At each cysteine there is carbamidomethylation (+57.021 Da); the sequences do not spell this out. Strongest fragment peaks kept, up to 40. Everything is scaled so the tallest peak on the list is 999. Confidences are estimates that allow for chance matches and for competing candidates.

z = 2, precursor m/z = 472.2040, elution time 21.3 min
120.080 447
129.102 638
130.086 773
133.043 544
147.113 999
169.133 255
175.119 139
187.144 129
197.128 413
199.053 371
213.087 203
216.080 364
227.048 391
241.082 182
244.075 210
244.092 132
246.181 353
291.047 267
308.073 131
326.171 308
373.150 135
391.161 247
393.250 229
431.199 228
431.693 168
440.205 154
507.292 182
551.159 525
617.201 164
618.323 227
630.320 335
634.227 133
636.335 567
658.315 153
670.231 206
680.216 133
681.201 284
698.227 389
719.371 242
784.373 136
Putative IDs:
1) CM(+15.99)ENFVK [0.99]
Modifications: oxidation on M2
Chemical formula: C39H62N10O13S2
Theoretical neutral mass: 942.3939 Da
From protein: Aldehyde dehydrogenase (Fjoh_4869, A5FA99)
Position in protein: 90-96
Residues whose order the peaks leave open: C1-M2
Ions assigned: {"120.08": "immonium F", "129.10": "y_1-H2O", "130.09": "y_1-NH3", "133.04": "a_1", "147.11": "y_1", "244.08": "b_2-CH4SO", "244.09": "EN internal", "246.18": "y_2", "308.07": "b_2", "373.15": "ENF-H2O internal", "391.16": "ENF internal", "393.25": "y_3", "440.21": "precursor-CH4SO²⁺", "507.29": "y_4", "551.16": "b_4", "618.32": "y_5-H2O", "634.23": "b_5-CH4SO", "636.34": "y_5", "670.23": "a_5", "680.22": "b_5-H2O", "681.20": "b_5-NH3", "698.23": "b_5", "719.37": "y_6-CH4SO"}

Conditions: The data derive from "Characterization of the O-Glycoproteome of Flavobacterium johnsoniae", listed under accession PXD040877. This one is from Flavobacterium johnsoniae UW101. Proteins were digested with trypsin. Instrument = Orbitrap Fusion Lumos.